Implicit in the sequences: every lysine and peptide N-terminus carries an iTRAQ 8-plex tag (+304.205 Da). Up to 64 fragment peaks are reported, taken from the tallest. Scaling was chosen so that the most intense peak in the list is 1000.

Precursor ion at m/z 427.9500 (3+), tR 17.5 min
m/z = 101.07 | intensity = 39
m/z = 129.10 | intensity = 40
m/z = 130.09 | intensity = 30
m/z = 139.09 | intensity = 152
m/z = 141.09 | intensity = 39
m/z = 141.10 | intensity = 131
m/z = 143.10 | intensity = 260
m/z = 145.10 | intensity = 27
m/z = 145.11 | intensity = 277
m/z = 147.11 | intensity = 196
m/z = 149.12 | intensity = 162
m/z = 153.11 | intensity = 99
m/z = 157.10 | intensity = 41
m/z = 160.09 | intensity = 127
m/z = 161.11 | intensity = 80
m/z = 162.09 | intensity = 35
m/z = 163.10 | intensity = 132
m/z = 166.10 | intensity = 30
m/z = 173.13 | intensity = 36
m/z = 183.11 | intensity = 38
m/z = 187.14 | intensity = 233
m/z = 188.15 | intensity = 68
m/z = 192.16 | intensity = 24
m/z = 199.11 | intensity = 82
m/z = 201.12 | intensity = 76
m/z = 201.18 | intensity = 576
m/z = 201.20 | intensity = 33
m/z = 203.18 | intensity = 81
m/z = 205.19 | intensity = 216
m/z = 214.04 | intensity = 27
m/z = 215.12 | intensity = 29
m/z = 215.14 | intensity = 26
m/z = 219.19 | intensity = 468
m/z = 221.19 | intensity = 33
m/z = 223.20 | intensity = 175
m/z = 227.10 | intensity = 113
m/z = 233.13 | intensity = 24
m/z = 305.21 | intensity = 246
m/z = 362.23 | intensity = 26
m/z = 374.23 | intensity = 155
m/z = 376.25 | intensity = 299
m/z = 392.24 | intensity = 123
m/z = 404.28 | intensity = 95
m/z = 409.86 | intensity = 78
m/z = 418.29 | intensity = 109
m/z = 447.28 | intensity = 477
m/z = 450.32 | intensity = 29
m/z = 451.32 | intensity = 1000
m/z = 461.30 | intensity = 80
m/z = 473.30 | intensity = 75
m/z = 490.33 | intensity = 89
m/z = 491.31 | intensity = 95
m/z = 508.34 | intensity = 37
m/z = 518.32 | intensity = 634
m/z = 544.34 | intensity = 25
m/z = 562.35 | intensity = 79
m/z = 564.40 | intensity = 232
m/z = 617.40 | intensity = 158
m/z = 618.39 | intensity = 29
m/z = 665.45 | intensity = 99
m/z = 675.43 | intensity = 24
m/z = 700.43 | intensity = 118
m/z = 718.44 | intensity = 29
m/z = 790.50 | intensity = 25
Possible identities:
- AAAVTLK: 0.99
Chemical formula: C44[13C]14H104N14[15N]2O15 | Bonds covered: 6 of 6 | Source protein: Dihydrolipoamide acetyltransferase component of pyruvate dehydrogenase complex (A0A3Q1GUR3) | Position in protein: 329-335 | Observed mass: 1280.828 Da | Residues the ladder does not order: none
Annotated peaks:
m/z = 101.07 | intensity = 39 | annotation = unassigned
m/z = 129.10 | intensity = 40 | annotation = unassigned
m/z = 130.09 | intensity = 30 | annotation = unassigned
m/z = 139.09 | intensity = 152 | annotation = unassigned
m/z = 141.09 | intensity = 39 | annotation = unassigned
m/z = 141.10 | intensity = 131 | annotation = unassigned
m/z = 143.10 | intensity = 260 | annotation = unassigned
m/z = 145.10 | intensity = 27 | annotation = unassigned
m/z = 145.11 | intensity = 277 | annotation = unassigned
m/z = 147.11 | intensity = 196 | annotation = unassigned
m/z = 149.12 | intensity = 162 | annotation = unassigned
m/z = 153.11 | intensity = 99 | annotation = unassigned
m/z = 157.10 | intensity = 41 | annotation = unassigned
m/z = 160.09 | intensity = 127 | annotation = unassigned
m/z = 161.11 | intensity = 80 | annotation = unassigned
m/z = 162.09 | intensity = 35 | annotation = unassigned
m/z = 163.10 | intensity = 132 | annotation = unassigned
m/z = 166.10 | intensity = 30 | annotation = unassigned
m/z = 173.13 | intensity = 36 | annotation = unassigned
m/z = 183.11 | intensity = 38 | annotation = unassigned
m/z = 187.14 | intensity = 233 | annotation = unassigned
m/z = 188.15 | intensity = 68 | annotation = unassigned
m/z = 192.16 | intensity = 24 | annotation = unassigned
m/z = 199.11 | intensity = 82 | annotation = unassigned
m/z = 201.12 | intensity = 76 | annotation = unassigned
m/z = 201.18 | intensity = 576 | annotation = unassigned
m/z = 201.20 | intensity = 33 | annotation = unassigned
m/z = 203.18 | intensity = 81 | annotation = unassigned
m/z = 205.19 | intensity = 216 | annotation = unassigned
m/z = 214.04 | intensity = 27 | annotation = unassigned
m/z = 215.12 | intensity = 29 | annotation = unassigned
m/z = 215.14 | intensity = 26 | annotation = unassigned
m/z = 219.19 | intensity = 468 | annotation = unassigned
m/z = 221.19 | intensity = 33 | annotation = unassigned
m/z = 223.20 | intensity = 175 | annotation = unassigned
m/z = 227.10 | intensity = 113 | annotation = unassigned
m/z = 233.13 | intensity = 24 | annotation = unassigned
m/z = 305.21 | intensity = 246 | annotation = whole tag
m/z = 362.23 | intensity = 26 | annotation = unassigned
m/z = 374.23 | intensity = 155 | annotation = unassigned
m/z = 376.25 | intensity = 299 | annotation = b1
m/z = 392.24 | intensity = 123 | annotation = unassigned
m/z = 404.28 | intensity = 95 | annotation = unassigned
m/z = 409.86 | intensity = 78 | annotation = unassigned
m/z = 418.29 | intensity = 109 | annotation = unassigned
m/z = 447.28 | intensity = 477 | annotation = b2
m/z = 450.32 | intensity = 29 | annotation = unassigned
m/z = 451.32 | intensity = 1000 | annotation = y1
m/z = 461.30 | intensity = 80 | annotation = unassigned
m/z = 473.30 | intensity = 75 | annotation = unassigned
m/z = 490.33 | intensity = 89 | annotation = a3
m/z = 491.31 | intensity = 95 | annotation = unassigned
m/z = 508.34 | intensity = 37 | annotation = unassigned
m/z = 518.32 | intensity = 634 | annotation = b3
m/z = 544.34 | intensity = 25 | annotation = unassigned
m/z = 562.35 | intensity = 79 | annotation = unassigned
m/z = 564.40 | intensity = 232 | annotation = y2
m/z = 617.40 | intensity = 158 | annotation = unassigned
m/z = 618.39 | intensity = 29 | annotation = unassigned
m/z = 665.45 | intensity = 99 | annotation = y3
m/z = 675.43 | intensity = 24 | annotation = unassigned
m/z = 700.43 | intensity = 118 | annotation = b5-H2O
m/z = 718.44 | intensity = 29 | annotation = b5
m/z = 790.50 | intensity = 25 | annotation = unassigned

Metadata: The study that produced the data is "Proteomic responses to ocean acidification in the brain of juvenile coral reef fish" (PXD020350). Sample: Acanthochromis polyacanthus. Experimental condition: material: whole brain; time: juvenile, 5 weeks old; extract: protein, tryptic peptides, SCX fractionated; mixed channels: control and elevated CO2 (short-term, long-term, inter-generational) for sensitive and tolerant parental phenotypes. The proteins were cleaved with trypsin. The instrument in this experiment was Q Exactive HF.